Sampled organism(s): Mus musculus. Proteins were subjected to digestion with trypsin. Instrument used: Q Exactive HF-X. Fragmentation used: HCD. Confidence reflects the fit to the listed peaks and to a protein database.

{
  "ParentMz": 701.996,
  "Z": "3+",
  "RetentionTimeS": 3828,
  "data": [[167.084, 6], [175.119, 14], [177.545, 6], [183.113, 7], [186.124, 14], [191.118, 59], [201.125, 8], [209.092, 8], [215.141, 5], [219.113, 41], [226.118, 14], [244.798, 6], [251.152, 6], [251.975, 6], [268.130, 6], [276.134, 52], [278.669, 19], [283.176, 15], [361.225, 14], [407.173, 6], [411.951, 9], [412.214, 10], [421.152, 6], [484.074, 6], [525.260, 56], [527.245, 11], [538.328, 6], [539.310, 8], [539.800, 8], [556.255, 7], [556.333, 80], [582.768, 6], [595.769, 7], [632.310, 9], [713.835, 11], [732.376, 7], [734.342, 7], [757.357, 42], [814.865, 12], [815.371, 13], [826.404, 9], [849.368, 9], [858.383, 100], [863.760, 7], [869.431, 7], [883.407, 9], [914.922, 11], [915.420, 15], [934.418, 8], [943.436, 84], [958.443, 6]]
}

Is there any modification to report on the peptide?
None to report.

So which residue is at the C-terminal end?
R (arginine).

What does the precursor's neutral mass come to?
Computed: 2102.966 Da. Method: (m/z − 1.00728) × 3.

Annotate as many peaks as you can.
ion	m/z
y1 +R	175.119
y4 +PQR	556.333
y4++	278.669
y9++	525.260
y10++ +D	582.768
y11++ +V	632.310
y12++ +Y	713.835
y13++ +S	757.357
y14++ +D	814.865
y15++ +S	858.383
y16++ +I	914.922
y17++ +G	943.436
b2 +AF	219.113
b3 +G	276.134
y4-NH3	539.310
y15-H2O++	849.368
a2	191.118
internal IS-H2O	183.113
internal IS	201.125
internal PQ	226.118
y14++ iso1	815.371
y16++ iso1	915.420

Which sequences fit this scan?
AFGISDSYVDGSSFDPQRR
Conf.: 0.99

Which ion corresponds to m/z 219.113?
The peak at m/z 219.113 is the ion b2, which here means the first 2 residues (AF), charge 1+.

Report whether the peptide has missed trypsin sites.
1 skipped, after R18.

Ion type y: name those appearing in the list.
y1, y4, y9, y10, y11, y12, y13, y14, y15, y16 and y17.